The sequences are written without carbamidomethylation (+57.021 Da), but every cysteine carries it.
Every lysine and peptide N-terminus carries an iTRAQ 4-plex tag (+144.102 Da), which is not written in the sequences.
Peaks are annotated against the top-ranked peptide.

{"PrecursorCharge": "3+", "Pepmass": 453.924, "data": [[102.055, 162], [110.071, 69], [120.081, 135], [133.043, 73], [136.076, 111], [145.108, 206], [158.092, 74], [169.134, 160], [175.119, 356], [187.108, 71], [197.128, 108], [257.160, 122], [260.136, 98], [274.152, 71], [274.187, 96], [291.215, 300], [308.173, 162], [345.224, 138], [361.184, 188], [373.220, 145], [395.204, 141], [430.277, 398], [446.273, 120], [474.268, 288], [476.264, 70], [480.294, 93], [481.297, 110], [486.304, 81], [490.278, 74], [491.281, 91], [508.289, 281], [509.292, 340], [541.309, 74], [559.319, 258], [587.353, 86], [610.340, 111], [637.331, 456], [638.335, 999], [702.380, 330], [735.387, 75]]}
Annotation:
m/z 175.12: y1
m/z 274.19: y2
m/z 430.28: y4
m/z 559.32: y5
m/z 274.15: b1
m/z 361.18: b2
m/z 474.27: b3
m/z 587.35: b4
m/z 702.38: b5
m/z 158.09: y1-NH3
m/z 257.16: y2-NH3
m/z 541.31: y5-H2O
m/z 446.27: a3
m/z 102.06: Imm-E
m/z 145.11: tag ion
Candidate peptides:
1) ESIIDVEGVVR: confident, 99%
Mods: only the fixed ones; Formula: C56[13C]3H102N15[15N]O20; Monoisotopic mass: 1358.7527 Da; Matched intensity: 39%; Cleavages seen: 9 of 10; Protein's organism: Mus musculus; Measured neutral mass: 1358.750 Da; Order not shown by the fragments: G8-V9

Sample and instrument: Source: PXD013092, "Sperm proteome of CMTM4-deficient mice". Taxon: Mus musculus. Conditions of this sample: material: sperm; itraq mix: Cmtm4 knockout and wild type. Digest: trypsin. The instrument in this experiment was Q Exactive.